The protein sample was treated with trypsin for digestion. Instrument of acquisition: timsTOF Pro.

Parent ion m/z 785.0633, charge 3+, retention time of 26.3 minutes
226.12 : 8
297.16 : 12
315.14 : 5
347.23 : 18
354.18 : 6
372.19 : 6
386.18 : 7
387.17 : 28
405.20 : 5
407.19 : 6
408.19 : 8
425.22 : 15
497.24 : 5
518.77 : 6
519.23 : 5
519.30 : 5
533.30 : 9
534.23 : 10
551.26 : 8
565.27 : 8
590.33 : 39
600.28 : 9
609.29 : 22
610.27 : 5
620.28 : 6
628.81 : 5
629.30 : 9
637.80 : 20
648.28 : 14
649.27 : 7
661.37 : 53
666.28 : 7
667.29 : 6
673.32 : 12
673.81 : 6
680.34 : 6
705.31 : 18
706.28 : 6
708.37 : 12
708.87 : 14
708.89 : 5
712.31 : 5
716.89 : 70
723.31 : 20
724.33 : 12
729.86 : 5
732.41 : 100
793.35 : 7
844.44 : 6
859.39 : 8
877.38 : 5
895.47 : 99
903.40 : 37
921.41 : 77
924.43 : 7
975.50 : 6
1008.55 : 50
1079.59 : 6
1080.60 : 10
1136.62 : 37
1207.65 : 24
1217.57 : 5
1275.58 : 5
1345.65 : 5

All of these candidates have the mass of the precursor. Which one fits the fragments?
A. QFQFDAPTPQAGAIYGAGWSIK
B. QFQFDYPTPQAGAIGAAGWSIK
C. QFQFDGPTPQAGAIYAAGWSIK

Answer C: QFQFDGPTPQAGAIYAAGWSIK.

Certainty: 0.99
Matched peaks: 226.12 int. PQ; 297.16 int. PQA; 347.23 y3; 354.18 int. PQAG; 386.18 b3-H2O; 387.17 b3-NH3; 425.22 int. PQAGA; 533.30 y4; 534.23 b4-NH3; 551.26 b4; 590.33 y5; 648.28 b5-H2O; 649.27 b5-NH3; 661.37 y6; 666.28 b5; 705.31 b6-H2O; 706.28 b6-NH3; 708.37 y14-NH3^2; 708.87 y14-NH3^2 iso1; 716.89 y14^2; 723.31 b6; 732.41 y7; 844.44 y17^2; 895.47 y8; 903.40 b8-H2O; 921.41 b8; 975.50 y19^2; 1008.55 y9; 1079.59 y10; 1136.62 y11; 1207.65 y12; 1217.57 b11